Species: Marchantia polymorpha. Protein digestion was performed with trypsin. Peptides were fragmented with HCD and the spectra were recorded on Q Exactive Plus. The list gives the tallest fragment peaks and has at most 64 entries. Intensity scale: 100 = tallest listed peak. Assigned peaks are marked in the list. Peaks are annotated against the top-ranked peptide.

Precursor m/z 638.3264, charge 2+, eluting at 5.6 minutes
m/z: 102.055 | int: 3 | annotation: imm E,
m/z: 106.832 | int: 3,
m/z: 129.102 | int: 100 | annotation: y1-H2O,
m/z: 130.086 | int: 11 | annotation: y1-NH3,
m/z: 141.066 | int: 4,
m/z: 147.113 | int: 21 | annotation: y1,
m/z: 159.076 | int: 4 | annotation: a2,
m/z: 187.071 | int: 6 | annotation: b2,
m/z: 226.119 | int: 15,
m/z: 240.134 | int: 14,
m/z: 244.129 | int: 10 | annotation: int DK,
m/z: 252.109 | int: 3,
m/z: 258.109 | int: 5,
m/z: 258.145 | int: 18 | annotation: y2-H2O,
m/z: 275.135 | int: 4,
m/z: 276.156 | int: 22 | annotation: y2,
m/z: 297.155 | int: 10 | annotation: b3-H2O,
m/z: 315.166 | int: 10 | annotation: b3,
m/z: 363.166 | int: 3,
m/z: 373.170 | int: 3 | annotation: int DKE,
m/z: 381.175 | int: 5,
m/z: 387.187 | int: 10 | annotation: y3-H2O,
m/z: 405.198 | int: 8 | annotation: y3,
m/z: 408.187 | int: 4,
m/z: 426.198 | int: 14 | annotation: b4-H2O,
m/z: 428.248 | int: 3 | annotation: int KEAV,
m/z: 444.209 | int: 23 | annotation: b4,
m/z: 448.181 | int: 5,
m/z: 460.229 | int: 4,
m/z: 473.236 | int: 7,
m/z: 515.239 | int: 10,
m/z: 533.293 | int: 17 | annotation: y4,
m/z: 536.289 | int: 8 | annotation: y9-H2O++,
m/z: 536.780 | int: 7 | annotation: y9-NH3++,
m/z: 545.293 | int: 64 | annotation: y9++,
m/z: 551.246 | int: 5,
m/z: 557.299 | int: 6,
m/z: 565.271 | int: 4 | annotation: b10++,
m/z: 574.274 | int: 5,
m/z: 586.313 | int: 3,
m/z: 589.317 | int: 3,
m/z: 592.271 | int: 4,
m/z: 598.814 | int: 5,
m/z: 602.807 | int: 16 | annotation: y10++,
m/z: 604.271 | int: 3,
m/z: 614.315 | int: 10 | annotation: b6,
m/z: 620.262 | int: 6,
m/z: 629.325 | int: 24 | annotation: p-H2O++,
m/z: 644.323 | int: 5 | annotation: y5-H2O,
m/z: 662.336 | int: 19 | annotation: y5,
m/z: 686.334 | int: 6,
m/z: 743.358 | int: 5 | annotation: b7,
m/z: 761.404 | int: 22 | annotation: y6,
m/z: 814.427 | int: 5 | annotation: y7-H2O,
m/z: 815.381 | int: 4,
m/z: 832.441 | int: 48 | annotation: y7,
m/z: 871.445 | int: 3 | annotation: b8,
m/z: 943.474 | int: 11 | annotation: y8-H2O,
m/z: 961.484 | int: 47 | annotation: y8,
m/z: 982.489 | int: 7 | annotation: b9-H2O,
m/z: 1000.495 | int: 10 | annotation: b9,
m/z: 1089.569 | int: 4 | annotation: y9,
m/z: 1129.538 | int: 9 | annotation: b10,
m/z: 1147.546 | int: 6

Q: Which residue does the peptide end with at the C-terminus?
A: K (lysine).

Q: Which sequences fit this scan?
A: ADKEAVEKEEK
Match confidence: very high

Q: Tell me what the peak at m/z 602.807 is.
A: Identity of m/z 602.807: y10++ - the last 10 residues (DKEAVEKEEK), charge 2+.